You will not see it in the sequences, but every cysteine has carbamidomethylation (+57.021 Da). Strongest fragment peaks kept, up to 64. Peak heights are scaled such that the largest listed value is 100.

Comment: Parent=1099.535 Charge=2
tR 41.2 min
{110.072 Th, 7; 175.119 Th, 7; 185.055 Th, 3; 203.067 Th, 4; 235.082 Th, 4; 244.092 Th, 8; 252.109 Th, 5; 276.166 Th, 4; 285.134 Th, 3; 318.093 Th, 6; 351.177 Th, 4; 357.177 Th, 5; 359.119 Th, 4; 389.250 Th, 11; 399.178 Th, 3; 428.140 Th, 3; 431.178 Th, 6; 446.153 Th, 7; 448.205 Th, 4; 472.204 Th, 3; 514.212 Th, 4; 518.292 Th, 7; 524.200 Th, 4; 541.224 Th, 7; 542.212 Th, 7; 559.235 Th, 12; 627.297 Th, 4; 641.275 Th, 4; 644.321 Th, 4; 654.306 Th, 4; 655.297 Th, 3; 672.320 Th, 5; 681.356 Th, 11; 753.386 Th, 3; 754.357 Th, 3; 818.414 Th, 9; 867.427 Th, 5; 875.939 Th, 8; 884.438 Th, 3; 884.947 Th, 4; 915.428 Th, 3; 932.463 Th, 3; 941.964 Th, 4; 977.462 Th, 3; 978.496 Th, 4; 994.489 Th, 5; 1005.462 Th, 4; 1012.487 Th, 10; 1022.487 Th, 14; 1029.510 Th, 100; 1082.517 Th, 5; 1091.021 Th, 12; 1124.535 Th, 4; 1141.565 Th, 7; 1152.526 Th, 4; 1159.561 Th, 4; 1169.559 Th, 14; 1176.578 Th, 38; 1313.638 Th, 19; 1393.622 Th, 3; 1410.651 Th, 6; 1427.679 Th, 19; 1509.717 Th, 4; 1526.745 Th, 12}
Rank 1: LSDDQIVNHFPNHYELTR (prob. 0.99)
Mods: none
Chemical formula: C97H144N28O31
From protein: Polyglutamylase complex subunit TTLL1 (TTLL1, O95922)
Position in protein: 56-73
Measured neutral mass: 2197.055 Da
Order not shown by the fragments: L1-D3
Peak identities:
- 1029.510: y8
- 1176.578: y9
- 1427.679: y11
- 1313.638: y10
- 1022.487: b9
- 1169.559: b10
- 1526.745: y12
- 1091.021: p-NH3 2+
- 559.235: b5
- 681.356: y5
- 389.250: y3
- 1012.487: b17 2+
- 818.414: y6
- 875.939: y14-NH3 2+
- 244.092: internal-DQ
- 175.119: y1
- 110.072: H immonium
- 518.292: y4
- 446.153: internal-SDDQ
- 542.212: b5-NH3
- 541.224: b5-H2O
- 1141.565: a10
- 431.178: b4
- 1410.651: y11-NH3
- 318.093: internal-SDD
- 994.489: a9
- 867.427: b8-H2O
- 252.109: internal-NH
- 672.320: b6
- 357.177: internal-DQI
- 359.119: internal-DDQ
- 203.067: internal-SD
- 1152.526: b10-NH3
- 276.166: y2
- 644.321: a6
- 941.964: y15 2+
- 1509.717: y12-NH3
- 654.306: b6-H2O
- 1159.561: y9-NH3
- 351.177: internal-VNH
- 1005.462: b9-NH3
- 655.297: b6-NH3
- 472.204: internal-DDQI
- 932.463: y7
- 754.357: b7-NH3
- 399.178: internal-NHF
- 185.055: internal-SD-H2O
- 915.428: y7-NH3
- 285.134: internal-HF

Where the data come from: The sample was sourced from Homo sapiens. Proteins were digested with trypsin. Fragmentation method: HCD.